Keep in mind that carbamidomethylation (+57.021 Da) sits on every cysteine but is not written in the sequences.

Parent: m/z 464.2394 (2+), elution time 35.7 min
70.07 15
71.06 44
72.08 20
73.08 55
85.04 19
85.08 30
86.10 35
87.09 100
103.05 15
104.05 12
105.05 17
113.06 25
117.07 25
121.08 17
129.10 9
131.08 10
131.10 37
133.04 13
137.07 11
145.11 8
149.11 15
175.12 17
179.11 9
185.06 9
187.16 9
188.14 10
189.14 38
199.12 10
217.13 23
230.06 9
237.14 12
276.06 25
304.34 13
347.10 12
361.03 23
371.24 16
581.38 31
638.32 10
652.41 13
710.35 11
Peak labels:
175.12  y1
371.24  y3
581.38  y5
652.41  y6
276.06  b2
347.10  b3
133.04  a1
70.07  Imm-P
72.08  Imm-V
86.10  Imm-L/I
Candidate peptides:
1. CDAPLPVR, probability 95%
Modified residues: only the fixed ones | Chemical formula: C39H66N12O12S | Calculated mass: 926.4644 Da | Precursor error: -0.2 ppm | Share of listed intensity explained: 24% | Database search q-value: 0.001 | Precursor neutral mass: 926.464 Da | Order taken from the database: C1-D2, P4-L5, P6-V7

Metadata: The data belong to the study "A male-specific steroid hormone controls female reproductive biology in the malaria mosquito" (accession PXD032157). The sample under study is from Anopheles gambiae str. PEST. Sample conditions: material: female atrium (lower reproductive tract); treatment: mated to unlabelled male; time: 24 hours post-mating; extract: pellet (insoluble fraction). Digest: trypsin. Fragmentation by HCD; spectra measured on Q Exactive HF.